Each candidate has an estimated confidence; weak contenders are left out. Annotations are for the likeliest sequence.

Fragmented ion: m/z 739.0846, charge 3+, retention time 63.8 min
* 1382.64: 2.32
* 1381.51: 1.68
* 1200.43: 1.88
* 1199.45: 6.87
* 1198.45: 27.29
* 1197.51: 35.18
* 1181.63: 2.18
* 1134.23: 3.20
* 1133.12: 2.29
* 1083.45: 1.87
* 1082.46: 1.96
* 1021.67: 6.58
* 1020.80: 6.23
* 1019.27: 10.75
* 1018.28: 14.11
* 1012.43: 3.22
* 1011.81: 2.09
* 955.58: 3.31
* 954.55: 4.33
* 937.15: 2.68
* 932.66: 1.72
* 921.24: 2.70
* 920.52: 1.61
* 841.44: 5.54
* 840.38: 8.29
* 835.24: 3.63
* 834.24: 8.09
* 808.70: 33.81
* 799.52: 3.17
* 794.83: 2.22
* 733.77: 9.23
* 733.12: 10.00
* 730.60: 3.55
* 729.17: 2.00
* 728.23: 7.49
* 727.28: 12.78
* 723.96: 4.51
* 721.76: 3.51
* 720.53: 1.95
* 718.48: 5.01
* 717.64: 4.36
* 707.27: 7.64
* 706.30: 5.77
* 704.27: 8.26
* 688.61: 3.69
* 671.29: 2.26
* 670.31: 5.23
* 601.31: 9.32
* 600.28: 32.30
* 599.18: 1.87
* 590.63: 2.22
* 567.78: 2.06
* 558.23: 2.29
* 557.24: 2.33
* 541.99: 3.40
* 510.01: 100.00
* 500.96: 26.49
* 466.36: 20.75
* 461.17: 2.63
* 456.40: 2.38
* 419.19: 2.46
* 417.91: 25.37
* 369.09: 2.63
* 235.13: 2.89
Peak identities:
| m/z | ion |
|---|---|
| 369.09 | y(6)++ |
| 417.91 | y(7)++ |
| 461.17 | y(8)++ |
| 500.96 | y(9)-H2O++ or y(9)-NH3++ |
| 510.01 | y(9)++ |
| 557.24 | b(3) |
| 600.28 | y(5) |
| 601.31 | y(5) iso1 |
| 670.31 | b(4) |
| 671.29 | b(4) iso1 |
| 727.28 | b(5) |
| 728.23 | b(5) iso1 |
| 733.12 | precursor-H2O+++ |
| 808.70 | b(13)++ |
| 834.24 | y(7) |
| 835.24 | y(7) iso1 |
| 840.38 | b(6) |
| 841.44 | b(6) iso1 |
| 921.24 | y(8) |
| 954.55 | b(7) |
| 955.58 | b(7) iso1 |
| 1018.28 | y(9) |
| 1019.27 | y(9) iso1 |
| 1020.80 | b(17)++ |
| 1082.46 | b(8) |
| 1197.51 | b(9) |
| 1198.45 | b(9) iso1 |
Best candidate: [+229.1629]-ILTLGLNQDPSPHPNTLR (confident, 99%)
PTMs: a TMT 6/10/11-plex tag on the N-terminus
Chemical formula: C95[13C]4H164N27[15N]O29
Monoisotopic mass: 2214.2324 Da
Precursor error: -0.2 ppm
Matched intensity: 74%
Cleavages seen: 12 of 17
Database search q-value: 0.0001
Protein's organism: Mus musculus

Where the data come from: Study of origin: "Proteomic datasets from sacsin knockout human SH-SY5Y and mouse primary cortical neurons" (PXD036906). The analysed material came from Mus musculus. Digestion of the proteins employed trypsin. Fragmentation method: CID. Expect fragment mass errors of up to 0.5 m/z.